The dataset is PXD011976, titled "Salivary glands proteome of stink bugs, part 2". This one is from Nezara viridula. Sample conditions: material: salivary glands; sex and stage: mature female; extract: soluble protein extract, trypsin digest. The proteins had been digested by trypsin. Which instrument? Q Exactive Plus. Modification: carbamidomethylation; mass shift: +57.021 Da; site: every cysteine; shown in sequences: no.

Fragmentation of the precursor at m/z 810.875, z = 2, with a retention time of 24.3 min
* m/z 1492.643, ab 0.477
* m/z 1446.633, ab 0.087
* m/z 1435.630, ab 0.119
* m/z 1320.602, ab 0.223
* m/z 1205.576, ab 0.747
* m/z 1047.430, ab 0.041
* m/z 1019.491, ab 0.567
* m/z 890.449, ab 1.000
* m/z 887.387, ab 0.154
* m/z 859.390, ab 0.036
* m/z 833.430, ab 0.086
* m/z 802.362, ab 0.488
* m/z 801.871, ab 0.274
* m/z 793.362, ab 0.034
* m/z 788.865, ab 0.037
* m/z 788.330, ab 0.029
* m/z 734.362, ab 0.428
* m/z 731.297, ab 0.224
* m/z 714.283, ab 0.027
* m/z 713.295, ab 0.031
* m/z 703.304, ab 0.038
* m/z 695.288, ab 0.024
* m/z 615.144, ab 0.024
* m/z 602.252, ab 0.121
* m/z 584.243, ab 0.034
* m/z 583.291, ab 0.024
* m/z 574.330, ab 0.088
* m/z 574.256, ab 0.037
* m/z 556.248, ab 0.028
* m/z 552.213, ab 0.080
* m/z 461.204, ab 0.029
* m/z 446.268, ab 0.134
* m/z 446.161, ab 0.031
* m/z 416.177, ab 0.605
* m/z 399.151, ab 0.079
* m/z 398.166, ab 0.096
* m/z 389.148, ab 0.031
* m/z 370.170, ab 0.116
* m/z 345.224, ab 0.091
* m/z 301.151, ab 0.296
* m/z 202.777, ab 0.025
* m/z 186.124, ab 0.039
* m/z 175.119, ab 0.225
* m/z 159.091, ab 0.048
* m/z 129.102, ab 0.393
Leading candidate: KGDDWEGVCQTGIR, 0.99
Modifications: only the fixed ones
Chemical formula: C67H105N21O24S
Explained intensity: 88%
Bonds covered: 12 of 13
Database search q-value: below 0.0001
Fragment ions:
159.091  immonium W
175.119  y1
186.124  b2
301.151  b3
345.224  y3
398.166  b4-H2O
399.151  b4-NH3
416.177  b4
446.268  y4
574.330  y5
584.243  b5-H2O
602.252  b5
703.304  a6
713.295  b6-H2O
731.297  b6
734.362  y6
788.330  b7
801.871  precursor-H2O 2+
802.362  precursor-NH3 2+
833.430  y7
859.390  a8
887.387  b8
890.449  y8
1019.491  y9
1047.430  b9
1205.576  y10
1320.602  y11
1435.630  y12
1446.633  b13
1492.643  y13